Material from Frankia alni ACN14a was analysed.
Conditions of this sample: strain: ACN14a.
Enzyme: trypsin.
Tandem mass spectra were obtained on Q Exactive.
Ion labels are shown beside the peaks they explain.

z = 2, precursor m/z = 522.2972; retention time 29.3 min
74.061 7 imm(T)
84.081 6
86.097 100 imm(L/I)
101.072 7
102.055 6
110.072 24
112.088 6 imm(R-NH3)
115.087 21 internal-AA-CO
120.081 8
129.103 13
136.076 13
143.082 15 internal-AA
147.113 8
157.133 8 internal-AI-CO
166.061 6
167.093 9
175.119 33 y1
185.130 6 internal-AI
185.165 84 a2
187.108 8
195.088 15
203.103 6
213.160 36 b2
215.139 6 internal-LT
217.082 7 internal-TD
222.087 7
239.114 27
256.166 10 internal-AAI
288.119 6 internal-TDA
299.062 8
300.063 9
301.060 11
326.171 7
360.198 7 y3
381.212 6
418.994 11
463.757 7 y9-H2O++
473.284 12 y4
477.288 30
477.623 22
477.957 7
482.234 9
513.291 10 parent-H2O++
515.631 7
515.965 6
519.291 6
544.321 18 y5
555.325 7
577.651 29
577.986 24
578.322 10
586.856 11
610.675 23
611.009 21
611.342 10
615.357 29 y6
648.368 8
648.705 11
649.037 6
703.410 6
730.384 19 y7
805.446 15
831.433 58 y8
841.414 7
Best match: VLTDAAINAR, probability 99%
Modifications: none
Chemical formula: C44H78N14O15
Precursor mass error: +2.6 ppm
Backbone bonds with an ion: 7 of 9
Protein match: DNA-directed RNA polymerase subunit beta' (rpoC, Q0RRS9)
Position in protein: 1207-1216
Residues the ladder does not order: V1-L2, N8-A9